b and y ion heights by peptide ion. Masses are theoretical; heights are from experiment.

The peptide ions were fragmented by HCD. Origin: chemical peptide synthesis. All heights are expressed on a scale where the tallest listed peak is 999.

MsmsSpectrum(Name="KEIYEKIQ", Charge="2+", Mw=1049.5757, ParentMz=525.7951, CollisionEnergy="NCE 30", mz_values=np.array([147.076, 258.145, 260.160, 371.229, 388.255, 452.761, 534.292, 663.335, 680.361, 791.430, 793.445, 904.514, 922.488]), intensity_values=np.array([999, 306, 285, 367, 326, 122, 469, 245, 632, 448, 856, 489, 897]), assignment=["y1", "b2", "y2", "b3", "y3", "b7++", "b4", "b5", "y5", "b6", "y6", "b7", "y7"])

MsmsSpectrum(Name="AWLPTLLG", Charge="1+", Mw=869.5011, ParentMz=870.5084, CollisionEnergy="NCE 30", mz_values=np.array([189.123, 258.124, 302.207, 371.208, 403.255, 500.308, 569.308, 613.392, 682.392, 795.476]), intensity_values=np.array([50, 669, 120, 320, 50, 999, 110, 100, 190, 100]), assignment=["y2", "b2", "y3", "b3", "y4", "y5", "b5", "y6", "b6", "b7"])

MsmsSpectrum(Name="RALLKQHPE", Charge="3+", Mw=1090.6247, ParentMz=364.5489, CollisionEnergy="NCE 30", mz_values=np.array([148.060, 228.146, 245.113, 319.666, 341.230, 355.737, 376.208, 382.172, 424.267, 454.314, 510.231, 582.409, 638.326, 710.467]), intensity_values=np.array([50, 150, 999, 20, 589, 30, 30, 100, 709, 230, 80, 90, 100, 60]), assignment=["y1", "b2", "y2", "y5++", "b3", "b6++", "y6++", "y3", "b7++", "b4", "y4", "b5", "y5", "b6"])

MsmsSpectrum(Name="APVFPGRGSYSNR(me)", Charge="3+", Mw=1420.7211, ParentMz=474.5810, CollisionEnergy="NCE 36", mz_values=np.array([169.097, 189.135, 268.166, 390.210, 427.217, 455.728, 504.254, 577.789, 627.323, 675.849, 697.326]), intensity_values=np.array([170, 90, 30, 10, 10, 30, 669, 999, 769, 140, 50]), assignment=["b2", "y1", "b3", "y3", "y7++", "y8++", "y9++", "y10++", "y11++", "y12++", "y6"])

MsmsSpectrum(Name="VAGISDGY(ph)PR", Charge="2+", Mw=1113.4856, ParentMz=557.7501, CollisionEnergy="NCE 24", mz_values=np.array([171.113, 228.134, 272.172, 341.218, 387.645, 428.250, 444.187, 472.697, 508.216, 515.201, 543.277, 572.223, 687.250, 774.282, 843.328, 887.366, 944.387, 1015.424]), intensity_values=np.array([220, 220, 60, 150, 40, 20, 30, 110, 130, 10, 20, 130, 160, 999, 20, 60, 410, 90]), assignment=["b2", "b3", "y2", "b4", "y6++", "b5", "y7++", "y8++", "y9++", "y3", "b6", "y4", "y5", "y6", "b8", "y7", "y8", "y9"])

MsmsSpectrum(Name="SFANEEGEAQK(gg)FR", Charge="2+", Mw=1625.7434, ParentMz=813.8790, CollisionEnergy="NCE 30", mz_values=np.array([175.119, 235.108, 306.145, 322.187, 420.188, 475.246, 539.767, 549.230, 564.325, 604.289, 661.310, 678.273, 692.384, 696.829, 735.294, 763.421, 770.363, 864.337, 892.464, 935.374, 949.485, 1078.528, 1207.570, 1305.571, 1321.613, 1392.650]), intensity_values=np.array([150, 509, 180, 250, 70, 10, 30, 130, 230, 40, 30, 20, 250, 80, 20, 519, 10, 10, 190, 10, 999, 639, 280, 20, 200, 120]), assignment=["y1", "b2", "b3", "y2", "b4", "y7++", "y8++", "b5", "y3", "y9++", "y10++", "b6", "y4", "y11++", "b7", "y5", "y12++", "b8", "y6", "b9", "y7", "y8", "y9", "b11", "y10", "y11"])

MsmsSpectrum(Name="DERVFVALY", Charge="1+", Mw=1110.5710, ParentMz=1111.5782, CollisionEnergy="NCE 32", mz_values=np.array([182.081, 245.077, 295.165, 401.178, 500.246, 647.315, 746.383, 817.420, 867.509, 930.504, 996.551]), intensity_values=np.array([10, 60, 20, 180, 40, 70, 70, 140, 200, 160, 999]), assignment=["y1", "b2", "y2", "b3", "b4", "b5", "b6", "b7", "y7", "b8", "y8"])

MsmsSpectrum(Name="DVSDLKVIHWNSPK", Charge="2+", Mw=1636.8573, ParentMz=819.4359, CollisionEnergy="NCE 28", mz_values=np.array([147.113, 215.103, 244.166, 302.135, 331.198, 417.162, 445.241, 530.246, 554.817, 611.359, 631.320, 654.341, 697.857, 712.388, 746.383, 757.409, 761.922, 768.379, 870.493, 881.463, 980.531, 1007.552, 1108.626, 1193.631, 1221.710, 1307.674, 1336.737, 1394.706, 1423.769]), intensity_values=np.array([140, 350, 609, 80, 330, 569, 220, 440, 160, 619, 509, 120, 180, 559, 100, 619, 460, 849, 330, 849, 999, 290, 519, 140, 110, 190, 120, 400, 90]), assignment=["y1", "b2", "y2", "b3", "y3", "b4", "y4", "b5", "y9++", "y10++", "y5", "b11++", "b12++", "y12++", "b13++", "b7", "y13++", "y6", "b8", "y7", "y8", "b9", "y9", "b10", "y10", "b11", "y11", "b12", "y12"])

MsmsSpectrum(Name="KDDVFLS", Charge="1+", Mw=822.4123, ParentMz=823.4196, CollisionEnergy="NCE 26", mz_values=np.array([219.134, 244.129, 359.156, 458.225, 605.293, 718.377]), intensity_values=np.array([20, 200, 160, 480, 609, 999]), assignment=["y2", "b2", "b3", "b4", "b5", "b6"])

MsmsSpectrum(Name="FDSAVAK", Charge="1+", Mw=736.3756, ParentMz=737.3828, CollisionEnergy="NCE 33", mz_values=np.array([147.113, 218.150, 263.103, 317.218, 350.135, 388.255, 421.172, 475.287, 520.240, 590.314, 591.277]), intensity_values=np.array([348, 934, 434, 608, 739, 185, 999, 652, 282, 141, 109]), assignment=["y1", "y2", "b2", "y3", "b3", "y4", "b4", "y5", "b5", "y6", "b6"])

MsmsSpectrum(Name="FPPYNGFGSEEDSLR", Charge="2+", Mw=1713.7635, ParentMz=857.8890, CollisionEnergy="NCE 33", mz_values=np.array([175.119, 245.128, 342.181, 375.235, 490.262, 619.305, 676.309, 735.828, 748.347, 784.355, 835.379, 892.401, 1039.469, 1096.491, 1210.533, 1373.597, 1470.650]), intensity_values=np.array([90, 170, 30, 220, 50, 60, 10, 150, 30, 999, 60, 190, 80, 210, 190, 90, 480]), assignment=["y1", "b2", "b3", "y3", "y4", "y5", "b6", "y13++", "y6", "y14++", "y7", "y8", "y9", "y10", "y11", "y12", "y13"])